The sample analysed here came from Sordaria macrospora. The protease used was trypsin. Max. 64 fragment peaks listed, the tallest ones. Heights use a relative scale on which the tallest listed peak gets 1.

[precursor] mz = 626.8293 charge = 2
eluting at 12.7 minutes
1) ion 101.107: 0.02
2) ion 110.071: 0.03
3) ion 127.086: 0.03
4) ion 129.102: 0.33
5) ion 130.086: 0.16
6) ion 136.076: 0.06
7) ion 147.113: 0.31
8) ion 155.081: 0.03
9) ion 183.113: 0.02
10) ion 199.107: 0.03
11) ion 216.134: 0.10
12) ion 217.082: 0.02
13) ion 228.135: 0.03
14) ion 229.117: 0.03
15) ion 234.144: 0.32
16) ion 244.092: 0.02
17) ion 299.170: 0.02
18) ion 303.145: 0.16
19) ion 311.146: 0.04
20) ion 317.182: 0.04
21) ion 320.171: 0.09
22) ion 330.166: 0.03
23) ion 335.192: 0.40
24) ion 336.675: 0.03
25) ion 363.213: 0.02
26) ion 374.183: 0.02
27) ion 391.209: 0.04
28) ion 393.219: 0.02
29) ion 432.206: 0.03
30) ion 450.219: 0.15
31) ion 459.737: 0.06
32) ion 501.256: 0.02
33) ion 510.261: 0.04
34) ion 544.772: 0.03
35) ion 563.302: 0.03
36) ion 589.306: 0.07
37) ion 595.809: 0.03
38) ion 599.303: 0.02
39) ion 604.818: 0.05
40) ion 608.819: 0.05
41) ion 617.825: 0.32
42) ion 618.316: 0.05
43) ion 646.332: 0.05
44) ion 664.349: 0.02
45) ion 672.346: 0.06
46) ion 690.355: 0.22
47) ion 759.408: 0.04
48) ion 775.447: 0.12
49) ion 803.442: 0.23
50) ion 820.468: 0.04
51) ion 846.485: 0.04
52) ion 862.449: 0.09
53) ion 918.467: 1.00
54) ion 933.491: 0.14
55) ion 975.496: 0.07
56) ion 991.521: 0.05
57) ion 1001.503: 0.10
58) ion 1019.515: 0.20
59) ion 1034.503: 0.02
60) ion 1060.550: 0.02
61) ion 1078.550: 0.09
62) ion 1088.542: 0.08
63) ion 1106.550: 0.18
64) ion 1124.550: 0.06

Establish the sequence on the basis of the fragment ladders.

Precursor: m/z 626.8293; charge: 2+; neutral mass: 1251.644 Da.

y series, reading in from the C-terminus, initial value water plus a proton (19.018):
y1 147.113: +128.095 = K
y2 234.144: +87.031 = S
y3 335.192: +101.048 = T
y4 450.219: +115.027 = D
y5 563.302: +113.083 = L/I
y6 664.349: +101.047 = T
y8 862.449: +198.100 = a gap, perhaps P + T
y9 933.491: +71.042 = A
Last y -> MH+ (whole peptide): 319.16 = a gap, perhaps R + Y

b ladder, read from the N-terminal end, beginning with a proton (1.007):
b2 320.171: +319.164 = a gap, perhaps R + Y
b3 391.209: +71.038 = A
b5 589.306: +198.097 = a gap, perhaps P + T
b6 690.355: +101.049 = T
b7 803.442: +113.087 = L/I
b8 918.467: +115.025 = D
b9 1019.515: +101.048 = T
b10 1106.550: +87.035 = S
Between the last b ion and the whole peptide (MH+ - H2O): 128.09 = K

That gives <319.164>A<198.097>TLDTSK; these steps do not settle the rest. I and L are not distinguished.

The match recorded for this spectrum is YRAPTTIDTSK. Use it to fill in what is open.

The gap of 319.164 is YR, calculated 319.164.
The gap of 198.097 is PT, calculated 198.100.
Its calculated mass is 1251.646 Da, and the precursor gives 1251.644.

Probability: 0.99
Marked peaks: y1 (147.11), y2 (234.14), y3 (335.19), y4 (450.22), y5 (563.30), y6 (664.35), y8 (862.45), y9 (933.49), b2 (320.17), b3 (391.21), b5 (589.31), b6 (690.36), b7 (803.44), b8 (918.47), b8++ (459.74), b9 (1019.52), b9++ (510.26), b10 (1106.55), y1-H2O (129.10), y1-NH3 (130.09), y2-H2O (216.13), y3-H2O (317.18), y4-H2O (432.21), b2-NH3 (303.15), b3-NH3 (374.18), b6-H2O (672.35), b6-H2O++ (336.68), b7-H2O++ (393.22), b9-H2O (1001.50), b9-H2O++ (501.26), b10-H2O (1088.54), b10-H2O++ (544.77), a3 (363.21), a7 (775.45), a9 (991.52), a10 (1078.55), prec-H2O++ (617.83), prec-NH3++ (618.32), int PT (199.11), int DT (217.08), int ID (229.12), int TID (330.17), immonium K (101.11), immonium Y (136.08)